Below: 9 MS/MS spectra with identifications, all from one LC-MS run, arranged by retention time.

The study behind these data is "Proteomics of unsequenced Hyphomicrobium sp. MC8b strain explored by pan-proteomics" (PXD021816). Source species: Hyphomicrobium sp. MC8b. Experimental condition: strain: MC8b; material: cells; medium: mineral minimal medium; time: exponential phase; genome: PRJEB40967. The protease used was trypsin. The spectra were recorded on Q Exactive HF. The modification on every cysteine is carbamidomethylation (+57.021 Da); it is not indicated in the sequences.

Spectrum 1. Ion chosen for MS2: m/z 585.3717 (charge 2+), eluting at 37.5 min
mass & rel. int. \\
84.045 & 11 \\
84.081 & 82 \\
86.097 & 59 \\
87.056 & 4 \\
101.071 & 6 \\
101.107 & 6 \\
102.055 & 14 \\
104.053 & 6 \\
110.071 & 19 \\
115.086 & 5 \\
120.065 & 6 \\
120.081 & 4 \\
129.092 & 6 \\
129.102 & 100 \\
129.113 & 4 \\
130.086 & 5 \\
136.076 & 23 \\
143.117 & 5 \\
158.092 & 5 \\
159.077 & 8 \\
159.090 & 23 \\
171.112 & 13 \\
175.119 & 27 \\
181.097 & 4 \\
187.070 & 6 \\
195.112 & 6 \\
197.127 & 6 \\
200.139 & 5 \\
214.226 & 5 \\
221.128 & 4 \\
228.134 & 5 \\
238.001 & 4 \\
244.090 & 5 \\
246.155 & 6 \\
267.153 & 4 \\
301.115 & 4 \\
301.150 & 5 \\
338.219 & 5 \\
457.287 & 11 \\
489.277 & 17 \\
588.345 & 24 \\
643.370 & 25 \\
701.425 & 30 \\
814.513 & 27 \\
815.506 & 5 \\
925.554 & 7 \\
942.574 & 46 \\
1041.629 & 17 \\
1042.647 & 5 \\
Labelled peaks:
  84.081 K-NH3 immonium
  86.097 L/I immonium
  942.574 y9
  701.425 y7
  814.513 y8
  175.119 y1
  588.345 y6
  489.277 y5
  1041.629 y10
  84.045 Q-NH3 immonium
  925.554 y9-NH3
  101.107 a1
  101.071 Q immonium
  301.150 internal VSGG
  338.219 b3-H2O
  158.092 y1-NH3
  228.134 internal GGI
  129.113 R immonium
Candidates: {"KVQLIVSGGIR": "almost certain"}
Share of listed intensity explained: 53%

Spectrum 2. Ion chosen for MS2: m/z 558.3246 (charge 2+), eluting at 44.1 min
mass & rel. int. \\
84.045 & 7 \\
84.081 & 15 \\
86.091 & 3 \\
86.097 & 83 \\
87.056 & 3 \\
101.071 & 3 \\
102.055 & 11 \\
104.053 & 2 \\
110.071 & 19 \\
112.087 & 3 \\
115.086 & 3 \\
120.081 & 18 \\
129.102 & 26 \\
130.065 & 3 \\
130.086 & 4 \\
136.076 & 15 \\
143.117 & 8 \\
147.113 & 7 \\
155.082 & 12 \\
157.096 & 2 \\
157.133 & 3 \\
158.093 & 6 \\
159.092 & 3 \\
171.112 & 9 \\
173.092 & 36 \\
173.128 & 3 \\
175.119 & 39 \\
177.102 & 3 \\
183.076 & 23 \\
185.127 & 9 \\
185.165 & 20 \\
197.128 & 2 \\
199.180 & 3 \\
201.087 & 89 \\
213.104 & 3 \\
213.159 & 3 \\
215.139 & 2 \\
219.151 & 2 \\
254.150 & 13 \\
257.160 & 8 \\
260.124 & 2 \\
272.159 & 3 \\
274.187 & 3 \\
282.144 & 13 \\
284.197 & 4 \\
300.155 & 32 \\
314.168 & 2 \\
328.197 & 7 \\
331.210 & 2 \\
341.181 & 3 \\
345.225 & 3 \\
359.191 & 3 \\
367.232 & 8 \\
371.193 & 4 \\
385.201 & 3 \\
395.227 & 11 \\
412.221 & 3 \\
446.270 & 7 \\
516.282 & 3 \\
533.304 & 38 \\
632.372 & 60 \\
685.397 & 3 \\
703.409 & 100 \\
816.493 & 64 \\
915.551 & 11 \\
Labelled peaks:
  703.409 y7
  201.087 b2
  86.097 L/I immonium
  816.493 y8
  632.372 y6
  175.119 y1
  533.304 y5
  173.092 a2
  300.155 b3
  183.076 b2-H2O
  185.165 internal VI-CO
  282.144 b3-H2O
  102.055 a1
  395.227 b4-H2O
  185.127 internal IA
  171.112 internal AV
  143.117 internal AV-CO
  257.160 y2-NH3
  84.045 E-H2O immonium
  328.197 y3-NH3
  446.270 y4
  158.093 y1-NH3
  284.197 internal AVI
  359.191 internal AVST
  272.159 a3
  213.159 internal VI
  157.133 internal IA-CO
  516.282 y5-NH3
  274.187 y2
  685.397 y7-H2O
  345.225 y3
  112.087 R-NH3 immonium
  260.124 internal STA
Candidates: {"EAVIAVSTAVR": "almost certain"}
Share of listed intensity explained: 78%

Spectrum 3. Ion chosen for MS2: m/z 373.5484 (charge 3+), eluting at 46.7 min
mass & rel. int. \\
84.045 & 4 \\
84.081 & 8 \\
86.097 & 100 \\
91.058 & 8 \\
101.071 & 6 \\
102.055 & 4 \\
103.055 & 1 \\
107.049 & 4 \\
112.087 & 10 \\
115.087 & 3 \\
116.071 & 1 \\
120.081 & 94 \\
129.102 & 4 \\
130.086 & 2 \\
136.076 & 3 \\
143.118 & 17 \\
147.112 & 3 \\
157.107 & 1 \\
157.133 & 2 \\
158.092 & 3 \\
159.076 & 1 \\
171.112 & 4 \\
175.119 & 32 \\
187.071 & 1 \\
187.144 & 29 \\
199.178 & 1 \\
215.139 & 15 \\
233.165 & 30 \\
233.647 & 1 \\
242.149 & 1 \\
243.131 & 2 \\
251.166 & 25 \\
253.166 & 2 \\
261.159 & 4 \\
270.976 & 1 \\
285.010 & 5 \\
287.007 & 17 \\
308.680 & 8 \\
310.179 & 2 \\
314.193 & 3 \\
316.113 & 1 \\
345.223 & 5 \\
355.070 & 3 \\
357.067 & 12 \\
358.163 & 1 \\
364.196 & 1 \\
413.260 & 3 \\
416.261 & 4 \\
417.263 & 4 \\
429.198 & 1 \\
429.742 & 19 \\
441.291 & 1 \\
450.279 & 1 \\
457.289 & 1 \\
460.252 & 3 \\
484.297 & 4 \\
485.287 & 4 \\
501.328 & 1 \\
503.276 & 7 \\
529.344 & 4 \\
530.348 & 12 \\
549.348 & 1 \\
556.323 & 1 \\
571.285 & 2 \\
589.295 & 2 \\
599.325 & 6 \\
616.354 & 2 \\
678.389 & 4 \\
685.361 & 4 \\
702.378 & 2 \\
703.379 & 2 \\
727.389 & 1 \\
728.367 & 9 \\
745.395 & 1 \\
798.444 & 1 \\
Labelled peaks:
  86.097 L/I immonium
  120.081 F immonium
  175.119 y1
  233.165 a2
  251.166 y4²⁺
  429.742 y7²⁺
  143.118 internal AV-CO
  215.139 internal LE-CO
  112.087 R-NH3 immonium
  728.367 y6-NH3
  308.680 y5²⁺
  503.276 y8²⁺
  599.325 y5-NH3
  171.112 internal AV
  261.159 b2
  84.045 E-H2O immonium
  484.297 y4-NH3
  102.055 E immonium
  158.092 y1-NH3
  314.193 y2-NH3
  413.260 y3-NH3
  243.131 internal LE
  616.354 y5
  745.395 y6
  501.328 y4
  364.196 y6-H2O²⁺
  316.113 internal EDA
  187.071 internal DA
  159.076 internal DA-CO
  157.107 y1-H2O
  727.389 y6-H2O
  358.163 internal LED
  429.198 internal LEDA
Candidates: {"LFLEDAVRR": "almost certain"}
Share of listed intensity explained: 70%

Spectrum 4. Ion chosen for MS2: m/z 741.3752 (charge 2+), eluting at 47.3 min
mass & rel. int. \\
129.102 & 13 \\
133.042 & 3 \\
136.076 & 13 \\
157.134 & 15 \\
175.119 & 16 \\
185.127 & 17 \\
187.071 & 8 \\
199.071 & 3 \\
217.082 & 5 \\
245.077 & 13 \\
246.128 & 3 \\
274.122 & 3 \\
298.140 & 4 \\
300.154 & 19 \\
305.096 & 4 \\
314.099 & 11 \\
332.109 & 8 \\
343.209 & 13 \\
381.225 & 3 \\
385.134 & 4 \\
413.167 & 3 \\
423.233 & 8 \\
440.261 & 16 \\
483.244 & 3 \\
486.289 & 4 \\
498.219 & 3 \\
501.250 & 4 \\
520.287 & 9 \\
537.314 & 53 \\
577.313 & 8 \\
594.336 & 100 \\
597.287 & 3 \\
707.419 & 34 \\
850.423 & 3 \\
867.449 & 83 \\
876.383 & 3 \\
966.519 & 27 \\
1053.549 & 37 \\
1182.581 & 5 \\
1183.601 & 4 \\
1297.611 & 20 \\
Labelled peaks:
  594.336 y6
  867.449 y8
  537.314 y5
  1053.549 y10
  707.419 y7
  966.519 y9
  1297.611 y12
  300.154 b3
  185.127 b2
  440.261 y4
  175.119 y1
  157.134 a2
  245.077 internal DE
  343.209 y3
  314.099 internal DES-H2O
  520.287 y5-NH3
  423.233 y4-NH3
  577.313 y6-NH3
  187.071 internal AD
  332.109 internal DES
  1182.581 y11
  217.082 internal ES
  274.122 internal CI
  850.423 y8-NH3
  246.128 internal CI-CO
  498.219 b5-H2O
  597.287 b6-H2O
  199.071 internal ES-H2O
  133.042 C(cam) immonium
Candidates: {"LADESVCIGPPPAR": "almost certain"}
Share of listed intensity explained: 90%

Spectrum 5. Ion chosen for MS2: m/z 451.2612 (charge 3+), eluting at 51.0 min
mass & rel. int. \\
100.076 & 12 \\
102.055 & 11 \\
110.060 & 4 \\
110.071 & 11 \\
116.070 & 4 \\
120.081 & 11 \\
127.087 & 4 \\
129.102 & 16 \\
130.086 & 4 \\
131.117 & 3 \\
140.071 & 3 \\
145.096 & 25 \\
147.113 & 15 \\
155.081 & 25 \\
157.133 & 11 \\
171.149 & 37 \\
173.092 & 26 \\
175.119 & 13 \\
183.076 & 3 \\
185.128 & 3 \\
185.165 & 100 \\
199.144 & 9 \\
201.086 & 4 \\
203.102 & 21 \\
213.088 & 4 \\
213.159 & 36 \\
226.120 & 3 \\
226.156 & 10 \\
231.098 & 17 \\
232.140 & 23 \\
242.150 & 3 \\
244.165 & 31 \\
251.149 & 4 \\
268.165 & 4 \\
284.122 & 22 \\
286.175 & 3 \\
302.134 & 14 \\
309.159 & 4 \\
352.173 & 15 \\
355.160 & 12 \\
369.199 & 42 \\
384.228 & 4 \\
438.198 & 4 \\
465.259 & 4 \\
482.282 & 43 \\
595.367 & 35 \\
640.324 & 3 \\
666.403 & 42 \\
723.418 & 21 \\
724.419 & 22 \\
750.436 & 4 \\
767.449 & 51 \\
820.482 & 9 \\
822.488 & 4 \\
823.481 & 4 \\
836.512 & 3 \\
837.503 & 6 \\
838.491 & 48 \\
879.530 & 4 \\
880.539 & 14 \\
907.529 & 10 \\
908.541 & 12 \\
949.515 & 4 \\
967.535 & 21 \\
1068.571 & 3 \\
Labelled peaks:
  185.165 a2
  767.449 y7
  838.491 y8
  482.282 y4
  666.403 y6
  369.199 y3
  213.159 b2
  595.367 y5
  173.092 internal AT
  155.081 internal AT-H2O
  145.096 internal AT-CO
  232.140 y2
  284.122 internal ATE-H2O
  967.535 y9
  203.102 internal TE-CO
  231.098 internal TE
  352.173 y3-NH3
  302.134 internal ATE
  175.119 y1
  110.071 H immonium
  102.055 E immonium
  157.133 internal LA-CO
  820.482 y8-H2O
  251.149 internal LH
  201.086 internal EA
  213.088 internal TE-H2O
  949.515 y9-H2O
  384.228 y7²⁺
  465.259 y4-NH3
  268.165 internal LAT-H2O
  185.128 internal LA
  1068.571 y10
  183.076 internal EA-H2O
  286.175 internal LAT
Candidates: {"VLATEATALLHGR": "almost certain"}
Share of listed intensity explained: 71%

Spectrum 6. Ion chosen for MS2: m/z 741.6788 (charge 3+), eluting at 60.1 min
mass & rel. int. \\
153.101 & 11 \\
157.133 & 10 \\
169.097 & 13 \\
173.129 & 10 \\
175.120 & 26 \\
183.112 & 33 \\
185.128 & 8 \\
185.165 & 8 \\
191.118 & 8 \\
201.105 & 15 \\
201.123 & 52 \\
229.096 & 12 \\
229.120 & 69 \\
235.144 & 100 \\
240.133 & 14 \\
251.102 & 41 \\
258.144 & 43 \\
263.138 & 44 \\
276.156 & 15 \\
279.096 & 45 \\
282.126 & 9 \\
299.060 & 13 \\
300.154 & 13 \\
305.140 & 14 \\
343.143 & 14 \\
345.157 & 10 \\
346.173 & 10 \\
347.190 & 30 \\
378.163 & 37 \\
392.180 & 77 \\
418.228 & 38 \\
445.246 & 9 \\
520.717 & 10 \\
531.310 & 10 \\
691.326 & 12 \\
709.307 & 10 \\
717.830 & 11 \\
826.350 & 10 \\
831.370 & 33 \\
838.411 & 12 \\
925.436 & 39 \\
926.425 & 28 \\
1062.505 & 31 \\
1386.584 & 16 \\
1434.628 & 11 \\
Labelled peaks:
  235.144 internal YV-CO
  392.180 b3
  229.120 b2
  201.123 a2
  279.096 internal DY
  263.138 internal YV
  258.144 y2-H2O
  251.102 internal DY-CO
  925.436 y8
  418.228 y4
  378.163 internal DYV
  831.370 y14²⁺
  1062.505 y9
  347.190 y3
  276.156 y2
  201.105 y4-NH3²⁺
  343.143 internal PMN
  169.097 internal AP
  838.411 y7
  346.173 y6²⁺
  157.133 internal LA-CO
  531.310 y5
  345.157 internal CLA
  185.128 internal LA
Candidates: {"LDYVAPMNQEHSFCLAAEK": "almost certain"}
Share of listed intensity explained: 73%

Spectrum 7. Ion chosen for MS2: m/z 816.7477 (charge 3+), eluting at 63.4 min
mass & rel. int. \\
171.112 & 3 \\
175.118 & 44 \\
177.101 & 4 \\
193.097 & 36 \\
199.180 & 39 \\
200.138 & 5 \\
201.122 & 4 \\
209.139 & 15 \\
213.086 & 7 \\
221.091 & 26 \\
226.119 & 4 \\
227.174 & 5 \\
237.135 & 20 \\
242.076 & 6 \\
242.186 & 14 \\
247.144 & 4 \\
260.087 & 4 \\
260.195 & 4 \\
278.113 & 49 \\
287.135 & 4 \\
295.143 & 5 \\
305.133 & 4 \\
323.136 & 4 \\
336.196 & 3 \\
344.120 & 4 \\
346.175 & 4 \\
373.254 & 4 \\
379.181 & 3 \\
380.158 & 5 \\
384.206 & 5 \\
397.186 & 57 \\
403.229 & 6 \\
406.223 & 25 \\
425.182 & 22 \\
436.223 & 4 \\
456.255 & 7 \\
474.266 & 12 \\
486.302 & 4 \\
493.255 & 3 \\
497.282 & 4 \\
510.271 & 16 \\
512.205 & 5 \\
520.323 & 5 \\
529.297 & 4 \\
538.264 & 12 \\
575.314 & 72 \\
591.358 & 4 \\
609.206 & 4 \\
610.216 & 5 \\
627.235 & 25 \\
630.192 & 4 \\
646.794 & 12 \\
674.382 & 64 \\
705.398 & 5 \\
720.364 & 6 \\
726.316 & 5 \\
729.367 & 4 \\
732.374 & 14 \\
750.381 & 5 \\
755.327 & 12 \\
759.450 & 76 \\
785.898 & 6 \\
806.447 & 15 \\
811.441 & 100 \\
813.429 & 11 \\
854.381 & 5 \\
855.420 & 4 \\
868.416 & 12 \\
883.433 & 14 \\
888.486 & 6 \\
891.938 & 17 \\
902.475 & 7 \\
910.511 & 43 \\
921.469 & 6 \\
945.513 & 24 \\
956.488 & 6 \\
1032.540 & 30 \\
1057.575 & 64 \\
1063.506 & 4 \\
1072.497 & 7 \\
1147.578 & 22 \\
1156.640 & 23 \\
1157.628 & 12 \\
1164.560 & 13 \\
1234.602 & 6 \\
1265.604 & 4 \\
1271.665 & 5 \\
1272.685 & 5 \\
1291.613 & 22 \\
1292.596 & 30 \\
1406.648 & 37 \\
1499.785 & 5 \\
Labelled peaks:
  811.441 y7
  575.314 y5
  1057.575 y9
  674.382 y6
  397.186 a4
  278.113 b3
  175.118 y1
  910.511 y8
  193.097 a2
  1292.596 b13
  221.091 b2
  406.223 y7²⁺
  1156.640 y10
  425.182 b4
  237.135 internal VH
  891.938 y17²⁺
  510.271 a5
  209.139 internal VH-CO
  242.186 internal IK
  883.433 y17-NH3²⁺
  538.264 b5
  646.794 b13²⁺
  474.266 y4
  213.086 internal PD
  456.255 y4-H2O
  403.229 y3
  785.898 y15²⁺
  512.205 internal PDAGGN
  750.381 y14²⁺
  1271.665 y11
  287.135 y2-NH3
  486.302 internal FIKP
  247.144 internal VF
  529.297 y9²⁺
  201.122 internal VT
  344.120 internal GGND
  171.112 internal AV
Candidates: {"GYGFIKPDAGGNDVFVHVTAVER": "almost certain"}
Share of listed intensity explained: 61%

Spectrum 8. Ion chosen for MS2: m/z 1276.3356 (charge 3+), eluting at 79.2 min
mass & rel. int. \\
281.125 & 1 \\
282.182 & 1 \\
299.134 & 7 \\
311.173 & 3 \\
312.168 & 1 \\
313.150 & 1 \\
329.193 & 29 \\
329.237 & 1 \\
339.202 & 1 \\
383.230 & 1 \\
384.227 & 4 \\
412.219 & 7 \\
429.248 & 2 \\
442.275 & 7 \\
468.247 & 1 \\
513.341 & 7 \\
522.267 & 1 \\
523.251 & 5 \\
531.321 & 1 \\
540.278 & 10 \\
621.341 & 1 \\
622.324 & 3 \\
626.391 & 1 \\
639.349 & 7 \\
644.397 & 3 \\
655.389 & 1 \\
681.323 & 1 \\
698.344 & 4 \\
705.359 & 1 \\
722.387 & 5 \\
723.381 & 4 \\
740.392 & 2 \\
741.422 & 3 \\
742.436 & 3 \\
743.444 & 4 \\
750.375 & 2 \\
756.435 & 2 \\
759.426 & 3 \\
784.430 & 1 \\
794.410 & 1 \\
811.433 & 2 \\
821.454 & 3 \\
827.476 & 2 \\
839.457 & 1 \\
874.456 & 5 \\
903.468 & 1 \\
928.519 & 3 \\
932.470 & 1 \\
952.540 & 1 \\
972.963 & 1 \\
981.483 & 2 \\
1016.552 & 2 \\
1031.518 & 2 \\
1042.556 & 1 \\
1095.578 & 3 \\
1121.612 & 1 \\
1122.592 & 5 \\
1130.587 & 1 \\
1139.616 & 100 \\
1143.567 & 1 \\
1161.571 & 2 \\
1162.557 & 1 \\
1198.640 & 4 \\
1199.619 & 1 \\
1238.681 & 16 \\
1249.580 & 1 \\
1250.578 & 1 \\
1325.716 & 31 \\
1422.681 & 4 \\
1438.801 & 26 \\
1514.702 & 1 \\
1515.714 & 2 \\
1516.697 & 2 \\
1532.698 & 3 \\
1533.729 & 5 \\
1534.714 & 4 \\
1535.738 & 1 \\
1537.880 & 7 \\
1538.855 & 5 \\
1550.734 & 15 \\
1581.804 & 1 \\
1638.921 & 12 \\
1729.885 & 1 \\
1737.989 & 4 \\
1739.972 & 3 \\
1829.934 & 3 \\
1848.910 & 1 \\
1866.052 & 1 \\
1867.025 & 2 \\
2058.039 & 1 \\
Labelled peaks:
  1139.616 y11
  1325.716 y13
  329.193 y3
  1438.801 y14
  1238.681 y12
  1550.734 b14
  1638.921 y16
  540.278 internal PSNLQ
  1537.880 y15
  639.349 internal PSNLQV
  412.219 internal PSNL
  442.275 y4
  299.134 internal PSN
  874.456 b8
  1533.729 b14-NH3
  1122.592 y11-NH3
  1737.989 y17
  1422.681 b13
  644.397 b6
  741.422 b7-H2O
  311.173 internal VPN
  759.426 b7
  928.519 y9
  756.435 y7
  1161.571 b11
  981.483 b18²⁺
  827.476 y8
  281.125 internal PSN-H2O
  972.963 b18-NH3²⁺
  1042.556 y10
  655.389 y6
  313.150 internal QPS
  1121.612 y11-H2O
  312.168 y3-NH3
  1143.567 b11-H2O
  1866.052 y18
  531.321 b5
  626.391 b6-H2O
Candidates: {"LSTTKLDDGTENFQPSNLQVTVISVPNTATNVIPGR": "almost certain"}
Share of listed intensity explained: 74%

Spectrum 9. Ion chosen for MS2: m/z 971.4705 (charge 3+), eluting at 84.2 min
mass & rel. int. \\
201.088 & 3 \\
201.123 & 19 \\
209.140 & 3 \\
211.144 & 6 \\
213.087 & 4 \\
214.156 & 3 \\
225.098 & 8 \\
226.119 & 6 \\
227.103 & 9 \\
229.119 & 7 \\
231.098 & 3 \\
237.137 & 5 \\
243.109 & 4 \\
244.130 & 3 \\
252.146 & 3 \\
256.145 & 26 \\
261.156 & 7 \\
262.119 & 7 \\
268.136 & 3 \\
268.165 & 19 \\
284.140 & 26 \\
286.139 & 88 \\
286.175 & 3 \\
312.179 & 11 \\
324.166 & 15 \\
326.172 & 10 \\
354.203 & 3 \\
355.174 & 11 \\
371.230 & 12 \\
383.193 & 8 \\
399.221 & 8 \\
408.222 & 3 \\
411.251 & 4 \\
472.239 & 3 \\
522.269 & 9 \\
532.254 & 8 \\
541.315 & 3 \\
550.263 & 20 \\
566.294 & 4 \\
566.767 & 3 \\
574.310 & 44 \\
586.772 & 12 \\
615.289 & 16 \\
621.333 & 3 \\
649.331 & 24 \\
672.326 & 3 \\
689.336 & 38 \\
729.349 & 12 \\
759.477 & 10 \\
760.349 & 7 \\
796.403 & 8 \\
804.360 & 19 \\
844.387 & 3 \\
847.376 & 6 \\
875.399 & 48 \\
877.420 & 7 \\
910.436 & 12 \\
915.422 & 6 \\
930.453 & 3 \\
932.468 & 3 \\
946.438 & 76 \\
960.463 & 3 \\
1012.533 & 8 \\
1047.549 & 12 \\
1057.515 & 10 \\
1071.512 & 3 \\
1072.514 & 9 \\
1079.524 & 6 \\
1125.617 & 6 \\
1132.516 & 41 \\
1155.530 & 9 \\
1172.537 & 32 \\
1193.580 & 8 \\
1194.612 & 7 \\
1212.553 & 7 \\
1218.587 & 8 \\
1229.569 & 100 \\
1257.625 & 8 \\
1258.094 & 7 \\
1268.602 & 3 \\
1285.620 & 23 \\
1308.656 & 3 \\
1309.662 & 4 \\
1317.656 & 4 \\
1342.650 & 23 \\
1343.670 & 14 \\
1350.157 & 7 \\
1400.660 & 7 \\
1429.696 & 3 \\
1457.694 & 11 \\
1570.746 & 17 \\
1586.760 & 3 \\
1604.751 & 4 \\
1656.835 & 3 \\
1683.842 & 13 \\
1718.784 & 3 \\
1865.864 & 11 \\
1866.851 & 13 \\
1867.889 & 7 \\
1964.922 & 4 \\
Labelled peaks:
  1229.569 y10
  286.139 b3
  946.438 y8
  875.399 y7
  574.310 y4
  1132.516 y9
  689.336 y5
  256.145 internal PW-CO
  284.140 internal PW
  649.331 internal PEVSHV
  1342.650 y11
  550.263 internal PEVSH
  201.123 internal LD-CO
  804.360 y6
  1570.746 b14
  615.289 y10²⁺
  324.166 internal VSH
  1866.851 y15 M+1
  1683.842 b15
  371.230 a4
  1047.549 b10
  729.349 y12²⁺
  355.174 internal PWA
  1457.694 y12
  1865.864 y15
  312.179 y2
  326.172 internal DIP
  227.103 internal PE
  399.221 b4
  225.098 internal SH
  1212.553 y10-NH3
  262.119 internal FN
  229.119 internal LD
  1194.612 b11
  211.144 internal IP
  237.137 internal HV
  411.251 y3
  1964.922 y16
  1604.751 y13
  1309.662 b12 M+1
  1718.784 y14
  930.453 b9-H2O
  566.767 y9²⁺
  1308.656 b12
  1586.760 y13-H2O
  209.140 internal HV-CO
Candidates: {"GLDIPEVSHVFNFDLPWAADDYVHR": "almost certain"}
Share of listed intensity explained: 70%